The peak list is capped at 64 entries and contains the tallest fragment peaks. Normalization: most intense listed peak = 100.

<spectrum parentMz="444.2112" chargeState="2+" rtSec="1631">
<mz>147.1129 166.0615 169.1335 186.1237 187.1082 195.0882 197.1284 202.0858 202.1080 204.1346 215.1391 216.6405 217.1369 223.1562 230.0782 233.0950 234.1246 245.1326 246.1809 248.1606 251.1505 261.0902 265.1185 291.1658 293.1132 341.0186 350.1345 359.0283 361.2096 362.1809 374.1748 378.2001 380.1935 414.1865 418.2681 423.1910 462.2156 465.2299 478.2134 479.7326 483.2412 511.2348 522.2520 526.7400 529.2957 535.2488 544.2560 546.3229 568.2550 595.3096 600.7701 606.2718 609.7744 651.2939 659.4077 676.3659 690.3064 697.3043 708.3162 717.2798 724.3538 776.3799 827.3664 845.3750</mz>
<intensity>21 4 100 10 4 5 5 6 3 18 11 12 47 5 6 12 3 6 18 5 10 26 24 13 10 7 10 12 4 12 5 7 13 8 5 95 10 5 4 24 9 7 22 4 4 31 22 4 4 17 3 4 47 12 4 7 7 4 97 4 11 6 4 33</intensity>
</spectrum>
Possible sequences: {"YEAYDVK": 0.60}
Precursor neutral mass: 886.408 Da
Identified fragments:
147.1129: y(1)
246.1809: y(2)
265.1185: a(2)
293.1132: b(2)
361.2096: y(3)
595.3096: y(5)
724.3538: y(6)

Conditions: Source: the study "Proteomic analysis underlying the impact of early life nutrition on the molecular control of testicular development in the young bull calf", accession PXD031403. The sample material stems from Bos taurus. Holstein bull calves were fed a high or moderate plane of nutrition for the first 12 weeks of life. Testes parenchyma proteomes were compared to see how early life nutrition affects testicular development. Conditions of this sample: material: testes parenchyma. Protein digestion was performed with trypsin. Precursors were fragmented using HCD; instrument: Q Exactive.